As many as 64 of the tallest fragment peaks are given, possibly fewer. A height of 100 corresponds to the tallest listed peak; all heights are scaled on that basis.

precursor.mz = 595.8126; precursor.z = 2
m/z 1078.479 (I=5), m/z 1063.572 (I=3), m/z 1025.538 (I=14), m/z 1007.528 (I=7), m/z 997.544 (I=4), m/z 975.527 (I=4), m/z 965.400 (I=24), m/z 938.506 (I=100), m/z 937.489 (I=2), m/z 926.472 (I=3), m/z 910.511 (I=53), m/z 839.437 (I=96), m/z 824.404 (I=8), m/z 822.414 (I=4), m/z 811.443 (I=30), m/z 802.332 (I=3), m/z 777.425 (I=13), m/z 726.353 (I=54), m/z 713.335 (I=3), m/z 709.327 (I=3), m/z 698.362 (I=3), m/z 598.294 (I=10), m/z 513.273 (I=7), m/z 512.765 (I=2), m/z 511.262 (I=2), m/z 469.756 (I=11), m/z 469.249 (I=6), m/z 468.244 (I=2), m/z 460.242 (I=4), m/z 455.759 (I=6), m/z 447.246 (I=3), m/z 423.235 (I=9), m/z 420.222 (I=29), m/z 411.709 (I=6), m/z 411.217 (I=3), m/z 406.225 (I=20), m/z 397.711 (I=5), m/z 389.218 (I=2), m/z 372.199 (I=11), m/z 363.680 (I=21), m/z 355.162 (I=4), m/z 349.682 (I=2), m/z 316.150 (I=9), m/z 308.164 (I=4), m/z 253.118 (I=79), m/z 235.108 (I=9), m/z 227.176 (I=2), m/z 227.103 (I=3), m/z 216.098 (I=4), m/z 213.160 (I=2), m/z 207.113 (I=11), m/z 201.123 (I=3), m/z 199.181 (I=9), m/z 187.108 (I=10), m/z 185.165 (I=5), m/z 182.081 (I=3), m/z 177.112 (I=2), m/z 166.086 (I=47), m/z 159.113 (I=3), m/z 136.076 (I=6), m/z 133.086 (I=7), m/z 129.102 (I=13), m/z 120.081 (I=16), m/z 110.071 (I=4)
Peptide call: SQRPEQLVSF
Chance of being right: 99%
Other candidates: none found
Modifications: none | Calculated mass: 1189.6091 Da | Precursor mass error: +1.3 ppm | Backbone bonds with an ion: 8 of 9 | Source protein: Sodium/nucleoside cotransporter 1 (SLC28A1, O00337) | Observed mass: 1189.611 Da | Order not fixed by the main ion series: S1-Q2
Labelled peaks: 166.09 y1, 253.12 y2, 975.53 y8, 216.10 b2, 372.20 b3, 469.25 b4, 598.29 b5, 726.35 b6, 363.68 b6 2+, 839.44 b7, 420.22 b7 2+, 938.51 b8, 469.76 b8 2+, 1025.54 b9, 513.27 b9 2+, 235.11 y2-H2O, 709.33 b6-NH3, 822.41 b7-NH3, 411.22 b7-H2O 2+, 411.71 b7-NH3 2+, 1007.53 b9-H2O, 698.36 a6, 811.44 a7, 910.51 a8, 997.54 a9, 159.11 internal VS-CO, 185.17 internal LV-CO, 187.11 internal VS, 213.16 internal LV, 227.10 internal PE, 355.16 internal PEQ, 468.24 internal PEQL, 511.26 internal QRPE, 120.08 imm F

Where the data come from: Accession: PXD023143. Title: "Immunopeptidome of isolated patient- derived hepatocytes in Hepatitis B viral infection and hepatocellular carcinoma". The sample originates from Homo sapiens. Recorded for this sample: extract: HLA-I bound peptides (immunoprecipitation). The peptides were analyzed without enzymatic digestion. Instrument: Orbitrap Fusion Lumos, HCD.